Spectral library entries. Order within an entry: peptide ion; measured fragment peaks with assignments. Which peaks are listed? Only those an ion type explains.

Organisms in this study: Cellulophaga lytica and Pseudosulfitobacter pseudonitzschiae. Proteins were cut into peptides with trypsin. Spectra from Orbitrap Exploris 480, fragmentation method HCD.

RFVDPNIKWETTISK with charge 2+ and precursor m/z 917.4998
129.102	5	y1-H2O
147.113	3	y1
159.092	3	W immonium
216.134	2	y2-H2O
234.145	10	y2
304.177	1	b2
316.129	2	int. WE
347.229	7	y3
375.251	1	a3
399.166	1	int. WET-H2O
403.247	4	b3
417.176	1	int. WET
448.277	6	y4
501.246	4	b4-NH3
518.273	100	b4
549.325	9	y5
578.817	2	b9(2+)
643.341	3	b10(2+)
678.365	6	y6
684.859	2	b11-H2O(2+)
685.351	2	b11-NH3(2+)
693.862	2	b11(2+)
729.368	5	b6
735.382	5	b12-H2O(2+)
744.390	4	b12(2+)
768.399	2	int. PNIKWE
791.925	5	b13-H2O(2+)
792.425	7	b13-H2O(2+) iso1
800.928	5	b13(2+)
801.429	7	b13(2+) iso1
814.457	7	a7
835.442	3	b14-H2O(2+)
835.938	4	b14-NH3(2+)
842.453	21	b7
844.448	5	b14(2+)
846.441	2	y7-H2O
864.446	8	y7
908.492	11	prec-H2O(2+)
908.990	21	prec-NH3(2+)
970.543	14	b8
992.538	5	y8
1128.639	2	a9
1156.627	4	b9
1285.669	6	b10
1298.715	2	y11-H2O
1299.704	2	y11-NH3
1316.722	33	y11
1386.728	2	b11
1487.766	2	b12
1600.847	2	b13
ID confidence: 99%

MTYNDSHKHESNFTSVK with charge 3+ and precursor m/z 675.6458
104.053	59	M immonium
110.071	9	H immonium
129.102	23	y1-H2O
130.086	15	y1-NH3
136.076	28	Y immonium
147.113	31	y1
205.101	48	a2
215.085	11	b2-H2O
233.096	36	b2
246.182	7	y2
333.215	9	y3
378.147	5	b3-H2O
434.261	7	y4
524.755	17	y9(2+)
581.334	7	y5
588.807	7	y10(2+)
598.281	20	y15(3+)
598.616	25	y15(3+) iso1
631.961	16	y16(3+)
657.341	9	y11(2+)
669.642	10	prec-H2O(3+)
669.970	14	prec-NH3(3+)
700.848	23	y12(2+)
758.370	17	y13(2+)
782.404	15	y7
806.371	6	y14-H2O(2+)
806.874	17	y14-NH3(2+)
815.385	82	y14(2+)
881.372	5	b15-H2O(2+)
881.861	7	b15-NH3(2+)
887.911	12	y15-H2O(2+)
888.413	17	y15-NH3(2+)
890.386	9	b15(2+)
896.919	100	y15(2+)
911.443	15	y8
930.904	6	b16-H2O(2+)
938.439	8	y16-H2O(2+)
938.927	19	y16-NH3(2+)
947.442	75	y16(2+)
1048.510	26	y9
1176.609	13	y10
ID confidence: 99%

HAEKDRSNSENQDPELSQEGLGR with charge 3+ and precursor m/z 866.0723
110.071	21	H immonium
175.119	3	y1
181.108	8	a2
209.103	25	b2
227.103	2	int. PE
232.141	3	y2
320.135	4	b3-H2O
338.145	4	b3
402.245	7	y4
466.240	1	b4
469.727	2	b8(2+)
504.236	1	b9-H2O(2+)
531.288	3	y5
534.775	1	y10-NH3(2+)
543.282	16	y10(2+)
577.762	7	b10(2+)
581.270	2	b5
634.786	8	b11(2+)
659.346	4	y6
690.302	2	b12-NH3(2+)
698.815	14	b12(2+)
746.379	15	y7
747.332	7	b13-H2O(2+)
747.816	13	b13-NH3(2+)
756.328	100	b13(2+)
804.856	2	b14(2+)
820.389	2	y22(3+)
859.466	12	y8
860.074	13	prec-H2O(3+)
860.402	40	prec-NH3(3+)
869.378	8	b15(2+)
917.417	1	b16-NH3(2+)
925.919	7	b16(2+)
938.446	1	b8
969.426	2	b17(2+)
988.506	4	y9
1008.469	5	y18(2+)
1067.552	2	y10-H2O
1085.560	74	y10
1097.984	2	b19(2+)
1130.040	5	y20(2+)
1154.525	3	b10
1183.546	3	y11-NH3
1185.543	3	y21-H2O(2+)
1194.557	21	y21(2+)
1200.585	11	y11
1202.556	2	b22-H2O(2+)
1221.073	2	y22-H2O(2+)
1230.077	13	y22(2+)
1268.566	2	b11
1328.638	2	y12
1396.620	1	b12
1442.690	3	y13
1511.647	6	b13
ID confidence: 99%